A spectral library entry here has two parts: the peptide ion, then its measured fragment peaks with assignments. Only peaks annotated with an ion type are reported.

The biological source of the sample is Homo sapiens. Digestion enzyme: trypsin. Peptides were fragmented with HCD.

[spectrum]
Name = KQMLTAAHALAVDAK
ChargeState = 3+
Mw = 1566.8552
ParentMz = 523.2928
101.071 : 5.6 "imm. Q"
110.072 : 46.9 "imm. H"
120.081 : 4.2 "b2-H2O++"
129.102 : 100.0 "y1-H2O+"
130.087 : 16.1 "y1-NH3+"
147.113 : 25.7 "y1+"
157.133 : 2.6 "int(AL-CO)"
185.128 : 2.7 "int(AL)"
200.140 : 12.3 "y2-H2O+"
201.123 : 7.4 "y2-NH3+"
209.103 : 6.1 "int(AH)"
217.137 : 7.3 "int(ML-CO)"
218.150 : 84.4 "y2+"
239.150 : 9.1 "b2-H2O+"
240.134 : 14.2 "b2-NH3+"
245.131 : 5.2 "int(ML)"
251.150 : 5.2 "b4++"
257.161 : 8.1 "b2+"
260.105 : 6.7 "int(QM)"
286.139 : 7.5 "int(AVD)"
322.187 : 4.7 "int(HAL)"
333.178 : 10.7 "y3+"
412.734 : 14.4 "y8++"
432.242 : 5.4 "y4+"
432.722 : 6.5 "b8-NH3++"
441.237 : 26.2 "b8++"
448.254 : 5.9 "y9++"
468.241 : 7.8 "b9-NH3++"
476.755 : 25.8 "b9++"
483.771 : 2.7 "y10++"
503.283 : 13.5 "y5+"
517.616 : 11.4 "precursor-NH3+++"
533.296 : 13.6 "b10++"
534.296 : 14.8 "y11++"
560.306 : 2.7 "b11-NH3++"
568.815 : 21.3 "b11++"
590.833 : 9.5 "y12++"
616.368 : 20.9 "y6+"
656.358 : 25.0 "y13++"
667.349 : 5.5 "b13-NH3++"
673.368 : 4.9 "b6+"
675.862 : 22.4 "b13++"
687.402 : 34.2 "y7+"
711.381 : 8.5 "b14++"
711.872 : 14.6 "y14-NH3++"
720.385 : 9.6 "y14++"
727.379 : 4.8 "b7-NH3+"
744.406 : 21.7 "b7+"
824.460 : 14.5 "y8+"
895.491 : 8.1 "y9+"
966.534 : 5.0 "y10+"
1067.584 : 8.9 "y11+"
Certainty: near certain, 99%